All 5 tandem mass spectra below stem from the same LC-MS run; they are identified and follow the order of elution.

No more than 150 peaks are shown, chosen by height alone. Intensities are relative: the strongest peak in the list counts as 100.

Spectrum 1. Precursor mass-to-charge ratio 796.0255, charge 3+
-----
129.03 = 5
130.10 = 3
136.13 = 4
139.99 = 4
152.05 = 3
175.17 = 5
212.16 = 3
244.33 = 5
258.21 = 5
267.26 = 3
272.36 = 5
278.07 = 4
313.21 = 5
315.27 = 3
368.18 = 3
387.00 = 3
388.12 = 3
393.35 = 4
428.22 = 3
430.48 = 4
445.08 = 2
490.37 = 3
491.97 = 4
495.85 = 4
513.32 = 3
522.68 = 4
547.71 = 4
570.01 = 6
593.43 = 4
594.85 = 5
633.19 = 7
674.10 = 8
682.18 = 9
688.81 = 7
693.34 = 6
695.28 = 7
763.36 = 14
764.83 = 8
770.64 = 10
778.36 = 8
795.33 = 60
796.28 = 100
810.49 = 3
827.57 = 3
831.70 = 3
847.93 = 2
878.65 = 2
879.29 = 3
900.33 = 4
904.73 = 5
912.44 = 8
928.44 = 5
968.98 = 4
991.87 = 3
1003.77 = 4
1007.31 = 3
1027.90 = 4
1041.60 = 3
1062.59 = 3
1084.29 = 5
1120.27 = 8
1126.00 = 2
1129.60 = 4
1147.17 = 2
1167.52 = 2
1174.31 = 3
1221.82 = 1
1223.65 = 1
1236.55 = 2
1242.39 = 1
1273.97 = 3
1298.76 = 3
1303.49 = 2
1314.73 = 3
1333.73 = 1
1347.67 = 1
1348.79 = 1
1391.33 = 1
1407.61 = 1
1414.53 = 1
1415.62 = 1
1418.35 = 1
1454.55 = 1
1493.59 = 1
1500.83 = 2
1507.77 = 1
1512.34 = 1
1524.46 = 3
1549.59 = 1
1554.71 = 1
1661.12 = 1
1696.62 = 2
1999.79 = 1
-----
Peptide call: MAPSQNPHPQTTQMYPSPDMK (99%)
Formula: C101H156N28O33S3
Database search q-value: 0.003
Assignments: {"278.07": "y2", "393.35": "y3", "490.37": "y4", "674.10": "y6", "1298.76": "y11", "879.29": "y15^2+", "1999.79": "y17", "387.00": "b4", "315.27": "b6^2+", "1549.59": "b14", "1120.27": "b20^2+", "129.03": "y1-18", "847.93": "b15-18^2+", "175.17": "a2", "272.36": "a3", "136.13": "immonium Y"}

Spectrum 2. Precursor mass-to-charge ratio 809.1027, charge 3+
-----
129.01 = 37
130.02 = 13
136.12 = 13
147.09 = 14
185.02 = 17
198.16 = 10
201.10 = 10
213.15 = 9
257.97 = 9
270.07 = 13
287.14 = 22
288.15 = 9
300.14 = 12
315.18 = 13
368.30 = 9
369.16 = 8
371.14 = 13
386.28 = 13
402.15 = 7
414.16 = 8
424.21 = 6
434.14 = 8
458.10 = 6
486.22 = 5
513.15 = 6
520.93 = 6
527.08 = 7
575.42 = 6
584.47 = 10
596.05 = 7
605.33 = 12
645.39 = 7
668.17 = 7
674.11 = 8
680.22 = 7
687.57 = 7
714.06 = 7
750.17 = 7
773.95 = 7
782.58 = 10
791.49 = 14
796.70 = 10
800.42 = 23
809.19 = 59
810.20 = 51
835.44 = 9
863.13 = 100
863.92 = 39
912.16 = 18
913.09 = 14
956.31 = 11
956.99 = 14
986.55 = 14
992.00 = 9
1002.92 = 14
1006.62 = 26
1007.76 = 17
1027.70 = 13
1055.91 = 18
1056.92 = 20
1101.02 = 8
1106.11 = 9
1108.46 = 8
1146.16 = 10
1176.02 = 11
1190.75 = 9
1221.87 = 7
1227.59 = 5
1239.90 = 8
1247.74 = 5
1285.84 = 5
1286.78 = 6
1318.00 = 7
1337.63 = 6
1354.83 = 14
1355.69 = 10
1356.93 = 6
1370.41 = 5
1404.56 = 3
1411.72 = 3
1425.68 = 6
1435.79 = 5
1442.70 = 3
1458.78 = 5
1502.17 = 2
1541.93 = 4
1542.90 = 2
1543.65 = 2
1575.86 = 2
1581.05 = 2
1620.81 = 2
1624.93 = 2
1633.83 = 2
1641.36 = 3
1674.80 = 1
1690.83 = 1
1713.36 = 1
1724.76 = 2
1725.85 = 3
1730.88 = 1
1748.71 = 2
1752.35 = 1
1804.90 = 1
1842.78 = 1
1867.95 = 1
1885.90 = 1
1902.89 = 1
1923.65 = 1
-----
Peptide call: GTGVVTSVPSDAPDDIAALRDLKK (90%)
Formula: C104H177N29O37
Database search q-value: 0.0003
Assignments: {"147.09": "y1", "458.10": "y8^2+", "1027.70": "y9", "1354.83": "y12", "1425.68": "y13", "863.13": "y16^2+", "956.31": "y18^2+", "1006.62": "y19^2+", "1055.91": "y20^2+", "315.18": "b4", "414.16": "b5", "129.01": "y1-18", "371.14": "y3-17", "486.22": "y4-17", "198.16": "b3-18", "287.14": "a4", "386.28": "a5", "1355.69": "y12 13C"}

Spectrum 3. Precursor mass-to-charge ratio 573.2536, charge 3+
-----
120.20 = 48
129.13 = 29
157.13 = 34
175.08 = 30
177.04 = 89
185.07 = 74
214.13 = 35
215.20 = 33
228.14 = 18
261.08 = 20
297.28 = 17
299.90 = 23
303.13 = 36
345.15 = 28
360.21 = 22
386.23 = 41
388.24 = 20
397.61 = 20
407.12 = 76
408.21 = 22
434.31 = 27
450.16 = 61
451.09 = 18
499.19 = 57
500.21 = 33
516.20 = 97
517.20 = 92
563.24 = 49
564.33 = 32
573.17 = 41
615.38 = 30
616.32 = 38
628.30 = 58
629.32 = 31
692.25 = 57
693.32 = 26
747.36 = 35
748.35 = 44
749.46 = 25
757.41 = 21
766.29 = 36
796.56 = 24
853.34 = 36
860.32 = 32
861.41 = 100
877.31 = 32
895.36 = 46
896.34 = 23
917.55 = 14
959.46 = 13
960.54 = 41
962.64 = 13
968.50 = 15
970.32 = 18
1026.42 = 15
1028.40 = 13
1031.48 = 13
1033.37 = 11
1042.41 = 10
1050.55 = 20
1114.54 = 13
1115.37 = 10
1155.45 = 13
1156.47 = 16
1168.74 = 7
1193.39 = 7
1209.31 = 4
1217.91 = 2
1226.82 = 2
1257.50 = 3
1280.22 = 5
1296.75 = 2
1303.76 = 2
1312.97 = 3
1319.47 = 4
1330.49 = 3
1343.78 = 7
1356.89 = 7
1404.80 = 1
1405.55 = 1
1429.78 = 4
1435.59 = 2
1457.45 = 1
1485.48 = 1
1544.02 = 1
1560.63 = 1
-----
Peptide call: GFFDHGSFMEIM(+15.99)QR (99%)
Formula: C76H108N20O22S2
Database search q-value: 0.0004
Assignments: {"175.08": "y1", "303.13": "y2", "450.16": "y3", "563.24": "y4", "692.25": "y5", "970.32": "y7", "1114.54": "y9", "757.41": "y12^2+", "748.35": "b7", "895.36": "b8", "1026.42": "b9", "1155.45": "b10", "157.13": "y1-18", "177.04": "a2", "120.20": "immonium F", "451.09": "y3 13C", "693.32": "y5 13C", "749.46": "b7 13C", "896.34": "b8 13C", "1115.37": "y9 13C"}

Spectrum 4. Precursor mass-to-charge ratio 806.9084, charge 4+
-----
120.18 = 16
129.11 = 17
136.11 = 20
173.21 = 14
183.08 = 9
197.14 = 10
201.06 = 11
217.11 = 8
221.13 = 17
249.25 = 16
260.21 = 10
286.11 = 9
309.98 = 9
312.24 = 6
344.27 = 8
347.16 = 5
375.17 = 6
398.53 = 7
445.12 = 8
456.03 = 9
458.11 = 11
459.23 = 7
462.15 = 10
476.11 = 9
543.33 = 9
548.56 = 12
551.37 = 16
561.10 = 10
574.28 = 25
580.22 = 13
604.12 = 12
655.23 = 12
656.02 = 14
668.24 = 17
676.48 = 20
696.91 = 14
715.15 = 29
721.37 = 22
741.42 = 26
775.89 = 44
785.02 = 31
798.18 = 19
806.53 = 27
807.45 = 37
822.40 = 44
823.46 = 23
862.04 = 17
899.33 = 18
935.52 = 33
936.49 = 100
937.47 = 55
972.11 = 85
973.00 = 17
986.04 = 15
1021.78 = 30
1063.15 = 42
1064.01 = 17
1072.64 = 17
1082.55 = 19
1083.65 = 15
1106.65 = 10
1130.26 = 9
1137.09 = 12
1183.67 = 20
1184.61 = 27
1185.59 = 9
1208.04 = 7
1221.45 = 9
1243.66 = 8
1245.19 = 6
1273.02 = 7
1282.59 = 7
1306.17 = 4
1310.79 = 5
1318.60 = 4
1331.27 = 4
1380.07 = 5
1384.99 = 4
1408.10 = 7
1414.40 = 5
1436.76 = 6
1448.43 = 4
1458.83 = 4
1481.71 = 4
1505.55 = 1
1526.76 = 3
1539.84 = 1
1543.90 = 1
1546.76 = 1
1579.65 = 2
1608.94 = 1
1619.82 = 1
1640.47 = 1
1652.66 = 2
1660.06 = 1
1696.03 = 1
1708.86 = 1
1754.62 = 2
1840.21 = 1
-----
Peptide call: SRQELEQHSVDTASTSDAVTFITFVQSLK (99%)
Formula: C139H222N38O50
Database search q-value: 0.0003
Assignments: {"260.21": "y2", "347.16": "y3", "574.28": "y5", "721.37": "y6", "822.40": "y7", "935.52": "y8", "1082.55": "y9", "1183.67": "y10", "1282.59": "y11", "1306.17": "y24^2+", "548.56": "b9^2+", "655.23": "b11^2+", "1481.71": "b13", "741.42": "b13^2+", "785.02": "b14^2+", "936.49": "b17^2+", "972.11": "b18^2+", "1021.78": "b19^2+", "715.15": "b20^3+", "129.11": "y1-18", "458.11": "y4-17", "775.89": "b14-18^2+", "1063.15": "b20-18^2+", "1243.66": "b23-18^2+", "344.27": "a3", "823.46": "y7 13C", "1083.65": "y9 13C"}

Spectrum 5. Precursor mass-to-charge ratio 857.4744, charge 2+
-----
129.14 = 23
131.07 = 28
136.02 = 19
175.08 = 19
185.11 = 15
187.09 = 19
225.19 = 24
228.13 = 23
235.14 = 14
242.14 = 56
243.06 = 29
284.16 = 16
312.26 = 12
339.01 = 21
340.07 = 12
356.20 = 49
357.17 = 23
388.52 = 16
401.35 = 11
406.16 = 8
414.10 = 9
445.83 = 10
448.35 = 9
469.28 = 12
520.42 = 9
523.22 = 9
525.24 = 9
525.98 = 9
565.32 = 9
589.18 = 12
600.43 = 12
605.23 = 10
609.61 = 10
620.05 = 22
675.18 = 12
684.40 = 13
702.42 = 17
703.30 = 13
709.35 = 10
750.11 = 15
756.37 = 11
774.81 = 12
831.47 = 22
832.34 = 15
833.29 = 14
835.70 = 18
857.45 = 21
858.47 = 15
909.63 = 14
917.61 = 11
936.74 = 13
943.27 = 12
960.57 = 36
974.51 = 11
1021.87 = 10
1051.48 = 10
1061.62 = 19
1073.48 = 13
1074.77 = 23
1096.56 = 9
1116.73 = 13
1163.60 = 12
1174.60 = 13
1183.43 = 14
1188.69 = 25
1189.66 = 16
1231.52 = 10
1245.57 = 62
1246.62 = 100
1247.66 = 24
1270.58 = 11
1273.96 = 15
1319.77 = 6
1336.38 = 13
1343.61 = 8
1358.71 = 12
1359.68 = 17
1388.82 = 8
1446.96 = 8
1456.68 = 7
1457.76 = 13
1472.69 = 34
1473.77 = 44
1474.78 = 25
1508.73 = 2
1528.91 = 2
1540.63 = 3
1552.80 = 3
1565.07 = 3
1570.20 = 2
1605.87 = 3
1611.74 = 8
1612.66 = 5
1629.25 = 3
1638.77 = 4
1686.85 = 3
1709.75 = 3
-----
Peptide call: LQNIGDLEELTSLLR (99%)
Formula: C74H128N20O26
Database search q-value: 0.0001
Assignments: {"175.08": "y1", "401.35": "y3", "702.42": "y6", "831.47": "y7", "960.57": "y8", "1073.48": "y9", "1188.69": "y10", "1245.57": "y11", "1358.71": "y12", "1472.69": "y13", "242.14": "b2", "356.20": "b3", "469.28": "b4", "684.40": "y6-18", "225.19": "b2-17", "1189.66": "y10 13C"}

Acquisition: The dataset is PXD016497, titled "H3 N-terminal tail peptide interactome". Sample from Xenopus laevis. Experimental condition: material: egg extract; extract: biotinylated H3.3 N-terminal tail peptide pull-down, streptavidin beads. Digestion of the proteins employed trypsin. These are HCD spectra acquired on Orbitrap Fusion. Expect fragment mass errors of up to 0.5 m/z.